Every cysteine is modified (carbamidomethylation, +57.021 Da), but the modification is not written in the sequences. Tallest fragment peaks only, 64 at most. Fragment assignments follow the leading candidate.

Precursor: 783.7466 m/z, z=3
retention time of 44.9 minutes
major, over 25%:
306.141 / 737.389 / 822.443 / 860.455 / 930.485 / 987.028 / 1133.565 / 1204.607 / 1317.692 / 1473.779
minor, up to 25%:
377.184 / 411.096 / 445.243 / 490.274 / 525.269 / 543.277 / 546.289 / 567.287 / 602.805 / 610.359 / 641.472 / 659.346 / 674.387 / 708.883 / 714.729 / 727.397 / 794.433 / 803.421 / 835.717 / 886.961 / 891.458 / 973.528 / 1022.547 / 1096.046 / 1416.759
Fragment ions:
- y4, 546.289
- y5, 674.387
- y6, 803.421
- y7, 860.455
- y8, 973.528
- y9, 1133.565
- y9++, 567.287
- y10, 1204.607
- y10++, 602.805
- y11, 1317.692
- y11++, 659.346
- y12, 1416.759
- y12++, 708.883
- y13, 1473.779
- y13++, 737.389
- y15++, 822.443
- y16++, 886.961
- y17++, 930.485
- y18++, 987.028
- y19++, 1022.547
- b3, 306.141
- b4, 377.184
- b5, 490.274
Putative peptide: AAYALSEGLGVIACIGEKLEER (confidence 99%)
Modifications: only the fixed ones; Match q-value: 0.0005; Source protein: Triosephosphate isomerase, chloroplastic (TIM, Q9SKP6); Species: Arabidopsis thaliana; Measured neutral mass: 2348.218 Da

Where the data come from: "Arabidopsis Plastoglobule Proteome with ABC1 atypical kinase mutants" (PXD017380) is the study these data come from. Derived from Arabidopsis thaliana. Sample conditions: strain: Col-0; time: 2.5 weeks growth; medium: soil, 16 hour photoperiod. The protease here was trypsin. Source instrument: Q Exactive.